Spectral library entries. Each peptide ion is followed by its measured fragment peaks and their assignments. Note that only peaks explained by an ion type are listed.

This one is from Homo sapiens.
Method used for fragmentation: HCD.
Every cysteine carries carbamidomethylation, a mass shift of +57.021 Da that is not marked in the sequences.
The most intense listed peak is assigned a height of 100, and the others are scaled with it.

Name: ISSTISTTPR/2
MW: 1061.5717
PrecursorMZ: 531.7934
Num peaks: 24
173.1285 31 a2
175.1184 16 y1
183.1126 7 b2-H2O
189.0880 4 ST internal
197.1271 4 TI-H2O internal
201.1232 36 b2
215.1384 30 TI internal
255.1445 5 y2-NH3
258.1078 5 SST-H2O internal
270.1451 7 b3-H2O
272.1707 13 y2
276.1181 4 SST internal
371.1931 18 b4-H2O
373.2195 8 y3
379.2144 4 y7-H2O^2+
389.2017 7 b4
422.7276 5 y8-H2O^2+
474.2676 19 y4
561.2975 100 y5
674.3865 41 y6
775.4328 23 y7
862.4617 70 y8
931.4763 5 y9-H2O
949.5014 53 y9
Certainty: 0.99